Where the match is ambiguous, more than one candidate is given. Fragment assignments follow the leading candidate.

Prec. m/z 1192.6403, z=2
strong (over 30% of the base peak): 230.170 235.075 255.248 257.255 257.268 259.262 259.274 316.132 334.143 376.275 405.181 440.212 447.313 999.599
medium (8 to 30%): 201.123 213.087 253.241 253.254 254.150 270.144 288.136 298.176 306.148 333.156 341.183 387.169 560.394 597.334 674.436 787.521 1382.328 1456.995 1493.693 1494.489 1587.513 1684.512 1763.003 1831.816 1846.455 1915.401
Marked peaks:
m/z 376.275: y1 +K[TMT6plex]
m/z 447.313: y2 +A
m/z 560.394: y3 +I
m/z 674.436: y4 +N
m/z 787.521: y5 +I
m/z 999.599: y7 +PD
m/z 235.075: b2 +M[Oxidation]S
m/z 334.143: b3 +V
m/z 405.181: b4 +A
m/z 270.144: b3-64
m/z 316.132: b3-18
m/z 341.183: b4-64
m/z 387.169: b4-18
m/z 306.148: a3
m/z 333.156: NAF internal
m/z 440.212: PDIN internal
m/z 230.170: tag ion
Ranked matches:
#1 M[Oxidation]SVAINAFTVTAYPDINIAK[TMT6plex] (0.90)
PTMs: oxidation on M1 and a TMT 6/10/11-plex tag on K20
Formula: C105[13C]4H175N24[15N]O32S
Monoisotopic mass: 2383.2660 Da
Explained intensity: 52%
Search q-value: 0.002
Protein match: Vitellogenin (MGAL_10B083961, A0A8B6F3S5)
Location: 449-468

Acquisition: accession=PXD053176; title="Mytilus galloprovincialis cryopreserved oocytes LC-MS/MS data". Origin (species): Mytilus galloprovincialis. The proteins were cleaved with trypsin. The mass spectrometer used for acquisition was LTQ Orbitrap Elite.